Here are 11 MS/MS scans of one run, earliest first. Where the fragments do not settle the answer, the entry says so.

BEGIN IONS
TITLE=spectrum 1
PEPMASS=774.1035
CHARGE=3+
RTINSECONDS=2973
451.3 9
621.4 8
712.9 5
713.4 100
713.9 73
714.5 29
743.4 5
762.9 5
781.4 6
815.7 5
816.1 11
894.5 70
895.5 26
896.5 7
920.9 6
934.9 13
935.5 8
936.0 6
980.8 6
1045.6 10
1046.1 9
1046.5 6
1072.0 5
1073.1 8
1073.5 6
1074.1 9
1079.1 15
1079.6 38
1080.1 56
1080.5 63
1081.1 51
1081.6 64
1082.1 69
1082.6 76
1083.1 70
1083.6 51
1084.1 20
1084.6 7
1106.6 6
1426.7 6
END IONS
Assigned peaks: y1 at 451.3 | y3 at 621.4 | b6(2+) at 713.4 | y4 at 781.4 | y5 at 894.5 | y5 isotope at 895.5 | b10(2+) at 934.9 | y7 at 1106.6 | y9 at 1426.7
Peptide candidates:
1) [+304.2071]-K[+304.2071]RC[+57.0215]C[+57.0215]PDIC[+57.0215]GIK[+304.2071] picked at isotope +1 [0.99]
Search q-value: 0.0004; Order not fixed by the main ion series: K1-R2, P5-D6, G9-I10

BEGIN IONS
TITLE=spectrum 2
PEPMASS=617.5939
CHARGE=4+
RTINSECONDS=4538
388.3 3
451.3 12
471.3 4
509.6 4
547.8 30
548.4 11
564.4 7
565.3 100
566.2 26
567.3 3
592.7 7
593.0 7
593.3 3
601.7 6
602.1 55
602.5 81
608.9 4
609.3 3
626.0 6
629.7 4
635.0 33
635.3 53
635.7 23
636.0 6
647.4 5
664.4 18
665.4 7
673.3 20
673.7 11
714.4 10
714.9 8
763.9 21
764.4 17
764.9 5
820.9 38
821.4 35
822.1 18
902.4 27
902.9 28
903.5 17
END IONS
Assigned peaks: y1 at 451.3 | y2-17 at 548.4 | y2 at 565.3 | y2 isotope at 566.2 | b8(2+) at 593.3 | y3-17 at 647.4 | y3 at 664.4 | y3 isotope at 665.4 | b10(2+) at 714.4 | b11(2+) at 763.9 | b12(2+) at 820.9 | b13(2+) at 902.9
Peptide candidates:
1) [+304.2071]-PSFHPLSDELVNYVNK[+304.2071] [0.99]
Error: +2.5 ppm; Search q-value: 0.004; Order not fixed by the main ion series: P1-D8, E9-L10

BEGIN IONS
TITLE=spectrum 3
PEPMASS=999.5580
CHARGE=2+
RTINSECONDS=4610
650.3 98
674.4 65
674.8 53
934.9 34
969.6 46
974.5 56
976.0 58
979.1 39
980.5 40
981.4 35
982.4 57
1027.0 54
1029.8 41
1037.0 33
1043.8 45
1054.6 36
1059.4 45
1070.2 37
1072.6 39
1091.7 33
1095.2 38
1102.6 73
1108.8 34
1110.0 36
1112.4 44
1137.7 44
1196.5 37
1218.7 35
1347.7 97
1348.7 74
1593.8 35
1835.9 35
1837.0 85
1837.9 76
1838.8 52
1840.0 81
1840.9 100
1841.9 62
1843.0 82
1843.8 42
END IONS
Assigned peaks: b3 at 650.3 | y8 at 1347.7 | y8 isotope at 1348.7 | y10 at 1593.8
Peptide candidates:
1) [+304.2071]-VMDK[+304.2071]YTFELSR picked at isotope +1 [0.55]
2) something else [0.45]

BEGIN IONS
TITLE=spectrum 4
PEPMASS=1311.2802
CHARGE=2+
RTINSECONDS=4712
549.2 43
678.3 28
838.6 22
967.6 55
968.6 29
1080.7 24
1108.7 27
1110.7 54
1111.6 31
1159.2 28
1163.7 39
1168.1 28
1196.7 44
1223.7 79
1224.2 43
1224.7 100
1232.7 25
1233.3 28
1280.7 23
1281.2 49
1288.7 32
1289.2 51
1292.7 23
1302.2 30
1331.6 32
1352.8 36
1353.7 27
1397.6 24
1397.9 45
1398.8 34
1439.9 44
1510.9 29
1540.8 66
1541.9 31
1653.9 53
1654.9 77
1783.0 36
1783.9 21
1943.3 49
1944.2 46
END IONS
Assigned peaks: y4 at 549.2 | y5 at 678.3 | b2 at 838.6 | b3 at 967.6 | b3 isotope at 968.6 | b4 at 1080.7 | y6 at 1110.7 | y6 isotope at 1111.6 | b5-18 at 1163.7 | y7 at 1223.7 | y8 at 1352.8 | y8 isotope at 1353.7 | b7 at 1397.9 | b7 isotope at 1398.8 | y9 at 1439.9 | b8 at 1510.9 | y10 at 1540.8 | y10 isotope at 1541.9 | y11 at 1653.9 | y12 at 1783.0 | y12 isotope at 1783.9 | b9 at 1943.3 | b9 isotope at 1944.2
Peptide candidates:
1) [+304.2071]-TK[+304.2071]ELTSELK[+304.2071]ENFIR picked at isotope +1 [0.98]
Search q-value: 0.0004; Order not fixed by the main ion series: T1-K2, N11-R14

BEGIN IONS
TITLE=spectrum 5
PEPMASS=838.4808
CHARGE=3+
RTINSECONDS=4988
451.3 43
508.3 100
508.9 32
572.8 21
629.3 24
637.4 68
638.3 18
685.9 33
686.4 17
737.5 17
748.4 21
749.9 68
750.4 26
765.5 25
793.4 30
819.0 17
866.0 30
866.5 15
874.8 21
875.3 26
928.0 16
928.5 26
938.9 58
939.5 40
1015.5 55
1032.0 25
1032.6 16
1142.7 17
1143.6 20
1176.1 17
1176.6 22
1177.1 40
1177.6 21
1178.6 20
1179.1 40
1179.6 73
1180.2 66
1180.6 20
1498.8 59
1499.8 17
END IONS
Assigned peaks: y1 at 451.3 | y5(2+) or b3(2+) at 508.3 | y6(2+) or b4(2+) at 572.8 | y7(2+) at 629.3 | y2 at 637.4 | y2 isotope at 638.3 | y8(2+) or b6(2+) at 685.9 | b1 at 737.5 | y3-17 at 748.4 | b7(2+) at 749.9 | y3 at 765.5 | b8(2+) at 793.4 | b9-18(2+) at 866.0 | b9(2+) at 875.3 | y4 at 928.5 | b10(2+) at 938.9 | y5 at 1015.5 | b11(2+) at 1032.0 | b4 at 1143.6 | b7 at 1498.8
Peptide candidates:
1) [+304.2071]-K[+304.2071]YNELLQ[+0.9840]SYQWK[+304.2071] [0.85]
2) something else [0.15]
Error: +2.3 ppm; Protein: Clusterin (CLU, A0A5F7ZJ02); Protein positions: 380-391; Order not fixed by the main ion series: Y2-E4, L6-Q7

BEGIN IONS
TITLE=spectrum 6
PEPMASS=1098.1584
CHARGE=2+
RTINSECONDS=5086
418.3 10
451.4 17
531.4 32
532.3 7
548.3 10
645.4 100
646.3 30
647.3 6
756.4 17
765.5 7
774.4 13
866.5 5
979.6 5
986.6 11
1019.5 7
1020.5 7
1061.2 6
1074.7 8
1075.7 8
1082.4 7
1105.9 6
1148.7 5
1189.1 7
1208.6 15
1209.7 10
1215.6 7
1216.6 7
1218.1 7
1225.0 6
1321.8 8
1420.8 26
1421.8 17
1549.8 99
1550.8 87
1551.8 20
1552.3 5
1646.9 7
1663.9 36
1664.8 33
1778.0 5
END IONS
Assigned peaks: b1 at 418.3 | y1 at 451.4 | b2 at 531.4 | b2 isotope at 532.3 | y2 at 548.3 | y3 at 645.4 | y3 isotope at 646.3 | y4-18 at 756.4 | b4 at 765.5 | y4 at 774.4 | b5 at 866.5 | b6 at 979.6 | y6 at 986.6 | b7-18 at 1075.7 | b8 at 1208.6 | b8 isotope at 1209.7 | y8 at 1215.6 | b9 at 1321.8 | b10 at 1420.8 | b10 isotope at 1421.8 | b11 at 1549.8 | b11 isotope at 1550.8 | y12 at 1663.9 | y12 isotope at 1664.8
Peptide candidates:
1) [+304.2071]-LIPHTINDLVEPPK[+304.2071] picked at isotope +1 [0.99]
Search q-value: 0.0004; Order not fixed by the main ion series: P3-H4, N7-D8

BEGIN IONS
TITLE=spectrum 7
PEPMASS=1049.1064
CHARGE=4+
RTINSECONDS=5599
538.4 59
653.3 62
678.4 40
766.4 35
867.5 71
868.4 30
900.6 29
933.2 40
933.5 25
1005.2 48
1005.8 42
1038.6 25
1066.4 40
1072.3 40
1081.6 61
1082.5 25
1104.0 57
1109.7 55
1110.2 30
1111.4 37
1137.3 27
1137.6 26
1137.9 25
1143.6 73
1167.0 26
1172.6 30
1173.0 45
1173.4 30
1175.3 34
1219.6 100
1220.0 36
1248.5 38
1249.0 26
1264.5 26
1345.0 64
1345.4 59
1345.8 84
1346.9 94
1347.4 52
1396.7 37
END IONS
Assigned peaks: y2 at 538.4 | y3 at 653.3 | y4 at 766.4 | y5 at 867.5 | y5 isotope at 868.4 | b17(3+) at 933.2 | y22(3+) or b19(3+) at 1005.2 | b11(2+) at 1072.3 | y7 at 1081.6 | y7 isotope at 1082.5 | b23-18(3+) or b23-17(3+) at 1137.3 | y10 at 1396.7
Peptide candidates:
1) [+304.2071]-VAK[+304.2071]LC[+57.0215]DLNK[+304.2071]TSQIQGQVSEVTLTLDSK[+304.2071] picked at isotope +1 [0.80]
2) something else [0.20]

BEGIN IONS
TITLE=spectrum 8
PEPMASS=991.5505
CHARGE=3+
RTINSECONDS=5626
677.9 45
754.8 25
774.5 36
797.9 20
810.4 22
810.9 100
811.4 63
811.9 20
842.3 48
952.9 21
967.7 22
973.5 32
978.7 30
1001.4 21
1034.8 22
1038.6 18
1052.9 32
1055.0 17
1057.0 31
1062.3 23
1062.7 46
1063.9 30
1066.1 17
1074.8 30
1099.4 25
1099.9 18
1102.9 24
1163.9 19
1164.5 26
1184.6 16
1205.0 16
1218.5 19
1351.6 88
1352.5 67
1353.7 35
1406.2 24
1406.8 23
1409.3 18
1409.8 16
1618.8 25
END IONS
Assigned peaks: b4 at 774.5 | b9(2+) at 810.9 | y7 at 842.3 | b14-18(2+) or b14-17(2+) at 1057.0 | b14(2+) at 1066.1 | y17(2+) at 1099.4 | y12 at 1351.6 | y12 isotope at 1352.5 | y15 at 1618.8
Peptide candidates:
1) [+304.2071]-LLQDK[+304.2071]FPGIPSPLDAAVEC[+57.0215]HR picked at isotope +1 [0.80]
2) something else [0.20]

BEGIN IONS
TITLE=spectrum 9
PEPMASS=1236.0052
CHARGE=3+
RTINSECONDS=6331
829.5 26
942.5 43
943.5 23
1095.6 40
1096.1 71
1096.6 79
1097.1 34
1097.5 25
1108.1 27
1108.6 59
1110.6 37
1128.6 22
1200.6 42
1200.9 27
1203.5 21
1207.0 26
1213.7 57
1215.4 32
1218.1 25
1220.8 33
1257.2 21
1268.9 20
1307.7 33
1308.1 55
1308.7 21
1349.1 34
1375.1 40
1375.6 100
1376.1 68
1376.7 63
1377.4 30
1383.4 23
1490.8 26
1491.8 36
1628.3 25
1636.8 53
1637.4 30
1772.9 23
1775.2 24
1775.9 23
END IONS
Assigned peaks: b6 at 829.5 | b7 at 942.5 | b7 isotope at 943.5 | y18(2+) at 1108.1 | y7 at 1110.6 | b8 at 1128.6 | y9 at 1375.6 | b12 at 1490.8 | b29(2+) at 1628.3 | y29(2+) at 1636.8 | y13-17 at 1772.9
Peptide candidates:
1) [+304.2071]-EPAGAVIWGFGTPGATVTVTLHQGQETIMK[+304.2071] picked at isotope +1 [0.75]
2) [+304.2071]-EPAGAVIWGFGTPGATVTVTLHQ[+0.9840]GQETIMK[+304.2071] [0.10]
3) something else [0.15]

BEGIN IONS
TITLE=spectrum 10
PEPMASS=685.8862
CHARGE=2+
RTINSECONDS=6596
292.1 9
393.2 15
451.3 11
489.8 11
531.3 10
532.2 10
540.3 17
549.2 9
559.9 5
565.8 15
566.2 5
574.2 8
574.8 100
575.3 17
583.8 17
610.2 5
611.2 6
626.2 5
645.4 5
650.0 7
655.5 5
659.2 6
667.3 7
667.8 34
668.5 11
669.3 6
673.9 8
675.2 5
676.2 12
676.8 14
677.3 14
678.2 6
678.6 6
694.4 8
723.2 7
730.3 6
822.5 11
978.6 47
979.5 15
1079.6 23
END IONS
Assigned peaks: y2 at 292.1 | y3 at 393.2 | y5-18 at 531.3 | y5 at 549.2 | precursor-18(2+) at 676.8 | y6 at 677.3 | y6 isotope at 678.2 | b3 at 694.4 | b4 at 822.5 | b6 at 978.6 | b6 isotope at 979.5 | b7 at 1079.6
Peptide candidates:
1) [+304.2071]-YILQGVTSW [0.99]
Error: +0.9 ppm; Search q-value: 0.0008; Protein: Plasminogen (PLG, P12545); Protein positions: 772-780; Peptide ends: one end was not made by the enzyme; Order not fixed by the main ion series: Y1-L3, G5-V6, S8-W9

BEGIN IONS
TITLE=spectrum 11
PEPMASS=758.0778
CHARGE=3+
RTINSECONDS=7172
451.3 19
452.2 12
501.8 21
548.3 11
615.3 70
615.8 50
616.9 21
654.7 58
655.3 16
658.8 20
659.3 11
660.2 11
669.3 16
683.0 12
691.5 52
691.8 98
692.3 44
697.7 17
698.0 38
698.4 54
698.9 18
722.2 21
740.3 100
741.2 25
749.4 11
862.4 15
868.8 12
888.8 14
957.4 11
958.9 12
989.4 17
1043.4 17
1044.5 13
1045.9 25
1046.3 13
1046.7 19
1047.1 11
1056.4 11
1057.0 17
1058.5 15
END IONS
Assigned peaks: b3 at 548.3 | b9(2+) at 615.3 | b10(2+) at 658.8 | b14(2+) at 868.8 | y9 at 1043.4 | y9 isotope at 1044.5 | b17(2+) at 1045.9
Peptide candidates:
1) [+304.2071]-TAALQNVNISGSFELQLY [0.60]
2) something else [0.40]

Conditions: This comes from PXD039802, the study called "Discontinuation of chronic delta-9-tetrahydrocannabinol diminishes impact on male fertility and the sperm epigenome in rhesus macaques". Derived from Macaca mulatta. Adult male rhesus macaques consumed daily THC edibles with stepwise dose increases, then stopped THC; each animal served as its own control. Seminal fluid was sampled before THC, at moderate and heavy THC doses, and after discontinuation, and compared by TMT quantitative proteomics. Seminal fluid proteins digested on S-Trap micro with trypsin, labelled with TMTpro 18-plex in two plexes with pooled references; 2D reversed-phase fractionation (20 fractions), 140-min LC, Orbitrap Fusion SPS-MS3. Sample conditions: run type: fraction series; material: seminal fluid; mixed conditions: pre-THC, moderate THC, heavy THC and post-discontinuation samples plus pooled reference. Proteins were proteolysed with trypsin. For these measurements the instrument was Orbitrap Fusion. Fragment m/z values are accurate only to about 0.5.